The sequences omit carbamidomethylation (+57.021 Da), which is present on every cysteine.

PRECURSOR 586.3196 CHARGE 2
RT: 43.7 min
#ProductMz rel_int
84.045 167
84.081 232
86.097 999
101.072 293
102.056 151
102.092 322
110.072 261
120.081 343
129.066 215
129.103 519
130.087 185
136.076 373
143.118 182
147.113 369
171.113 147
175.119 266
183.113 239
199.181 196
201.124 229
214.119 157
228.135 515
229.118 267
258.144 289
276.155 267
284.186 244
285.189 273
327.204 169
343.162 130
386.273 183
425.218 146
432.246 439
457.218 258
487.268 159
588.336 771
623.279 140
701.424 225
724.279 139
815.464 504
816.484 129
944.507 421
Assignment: GAVENLGVGVEK
Confidence: firm
PTMs: none | Bond coverage: 8 of 11 | From protein: Uncharacterized protein (Esi_0176_0037, D8LGR6) | Species: Ectocarpus siliculosus | Residues the ladder does not order: G1-A2, G7-V8, G9-V10
Assigned peaks: y1+ +K 147.11 | y2+ +E 276.16 | y4+ +GV 432.25 | y6+ +GV 588.34 | y7+ +L 701.42 | y8+ +N 815.46 | y9+ +E 944.51 | b2+ +GA 129.07 | b3+ +V 228.14 | y1-H2O+ 129.10 | y1-NH3+ 130.09 | y2-H2O+ 258.14 | a2+ 101.07 | AV-CO internal 143.12 | AV internal 171.11 | VE-CO internal 201.12 | GVG internal 214.12 | VE internal 229.12 | LGVG internal 327.20 | VEN internal 343.16 | E-H2O immonium 84.05 | K-NH3 immonium 84.08 | L/I immonium 86.10 | E immonium 102.06

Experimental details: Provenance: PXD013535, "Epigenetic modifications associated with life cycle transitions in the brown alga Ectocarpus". The sample originates from Ectocarpus siliculosus. Sample details: strain: Ec32; material: histones from isolated nuclei; extract: acid-extracted histones, SDS-PAGE gel band, protease digest. Proteins were subjected to digestion with trypsin. Instrument: Q Exactive HF-X (fragmentation by HCD).